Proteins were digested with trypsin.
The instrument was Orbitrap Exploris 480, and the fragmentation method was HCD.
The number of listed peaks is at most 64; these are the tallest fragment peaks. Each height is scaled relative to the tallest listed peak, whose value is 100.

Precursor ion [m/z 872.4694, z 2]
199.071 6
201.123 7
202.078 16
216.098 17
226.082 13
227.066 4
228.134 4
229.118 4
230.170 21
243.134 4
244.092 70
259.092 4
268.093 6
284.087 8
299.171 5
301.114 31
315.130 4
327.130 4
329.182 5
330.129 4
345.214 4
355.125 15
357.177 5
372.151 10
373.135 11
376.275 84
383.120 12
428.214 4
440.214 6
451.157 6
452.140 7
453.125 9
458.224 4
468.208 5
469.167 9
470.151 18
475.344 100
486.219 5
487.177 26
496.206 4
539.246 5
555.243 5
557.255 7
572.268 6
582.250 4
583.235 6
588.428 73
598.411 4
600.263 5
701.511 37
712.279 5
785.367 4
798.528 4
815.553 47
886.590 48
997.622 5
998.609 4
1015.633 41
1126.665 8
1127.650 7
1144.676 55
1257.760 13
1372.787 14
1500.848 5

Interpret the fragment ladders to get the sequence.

The precursor appears at m/z 872.4694 with charge 2+; its neutral mass is 1742.924 Da.

The y series is read from the C-terminus and starts from water plus a proton (19.018):
y1 376.275: +357.257 = K(+229.16)
y2 475.344: +99.069 = V
y3 588.428: +113.084 = L/I
y4 701.511: +113.083 = L/I
y5 815.553: +114.042 = N
y6 886.590: +71.037 = A
y7 1015.633: +129.043 = E
y8 1144.676: +129.043 = E
y9 1257.760: +113.084 = L/I
y10 1372.787: +115.027 = D
y(n) 1500.848: +128.061 = maybe Q, or A + G; order not shown
The gap from the last y ion to the whole peptide (MH+) is 243.08, which corresponds to maybe D + Q, or E + N, or G + W; order not shown

b series read N-terminus first; origin at a proton (1.007):
b2 244.092: +243.085 = maybe D + Q, or E + N, or G + W; order not shown
b3 301.114: +57.022 = G
b4 372.151: +71.037 = A
b5 487.177: +115.026 = D
b6 600.263: +113.086 = L/I

Result: [243.085]GADLEEANLLVK[TMT6plex], incomplete where a mass is shown. Each L may be isoleucine.

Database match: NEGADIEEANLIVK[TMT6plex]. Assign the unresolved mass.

Gap 243.085 -> NE (243.086)
Its calculated mass is 1742.925 Da, and the precursor gives 1742.924.

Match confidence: very strong
Peak assignments:
m/z 376.275: y1
m/z 475.344: y2
m/z 588.428: y3
m/z 701.511: y4
m/z 815.553: y5
m/z 886.590: y6
m/z 1015.633: y7
m/z 1144.676: y8
m/z 1257.760: y9
m/z 1372.787: y10
m/z 1500.848: y12
m/z 244.092: b2
m/z 301.114: b3
m/z 372.151: b4
m/z 487.177: b5
m/z 600.263: b6
m/z 798.528: y5-NH3
m/z 997.622: y7-H2O
m/z 998.609: y7-NH3
m/z 1126.665: y8-H2O
m/z 1127.650: y8-NH3
m/z 226.082: b2-H2O
m/z 227.066: b2-NH3
m/z 284.087: b3-NH3
m/z 355.125: b4-NH3
m/z 469.167: b5-H2O
m/z 470.151: b5-NH3
m/z 582.250: b6-H2O
m/z 583.235: b6-NH3
m/z 712.279: b7-NH3
m/z 216.098: a2
m/z 572.268: a6
m/z 201.123: int. DI-CO
m/z 228.134: int. NL
m/z 229.118: int. DI
m/z 243.134: int. IE
m/z 259.092: int. EE
m/z 299.171: int. ANL
m/z 315.130: int. EAN
m/z 330.129: int. EEA
m/z 357.177: int. GADI
m/z 373.135: int. EGAD
m/z 428.214: int. EANL
m/z 230.170: cleaved tag